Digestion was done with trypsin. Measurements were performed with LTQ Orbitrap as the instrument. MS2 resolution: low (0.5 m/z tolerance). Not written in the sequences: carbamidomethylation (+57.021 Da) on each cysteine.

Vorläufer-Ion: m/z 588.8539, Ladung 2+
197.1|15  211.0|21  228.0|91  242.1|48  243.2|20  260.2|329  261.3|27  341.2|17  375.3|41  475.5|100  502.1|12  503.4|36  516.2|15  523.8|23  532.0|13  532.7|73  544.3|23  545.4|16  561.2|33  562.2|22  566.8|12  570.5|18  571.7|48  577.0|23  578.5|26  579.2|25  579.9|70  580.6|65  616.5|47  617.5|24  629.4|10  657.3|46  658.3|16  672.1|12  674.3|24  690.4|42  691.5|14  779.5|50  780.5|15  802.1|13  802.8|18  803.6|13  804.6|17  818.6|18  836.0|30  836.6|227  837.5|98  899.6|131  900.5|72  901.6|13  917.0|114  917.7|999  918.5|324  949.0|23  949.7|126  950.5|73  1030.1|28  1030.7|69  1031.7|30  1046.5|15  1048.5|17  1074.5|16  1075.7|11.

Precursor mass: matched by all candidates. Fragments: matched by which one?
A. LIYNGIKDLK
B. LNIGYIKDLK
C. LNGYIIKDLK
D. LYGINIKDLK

B. Per candidate, the matched b and y ions number 13 for A, 17 for B, 14 for C and 12 for D.

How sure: 0.99
Identified fragments: 260.2 = y2, 375.3 = y3, 503.4 = y4, 616.5 = y5, 779.5 = y6, 836.6 = y7, 949.7 = y8, 475.5 = y8(2+), 228.0 = b2, 674.3 = b6, 917.7 = b8, 1030.7 = b9, 544.3 = b5-NH3, 899.6 = b8-H2O, 579.9 = prec-H2O(2+), 617.5 = y5 iso1, 780.5 = y6 iso1, 837.5 = y7 iso1, 918.5 = b8 iso1, 950.5 = y8 iso1, 1031.7 = b9 iso1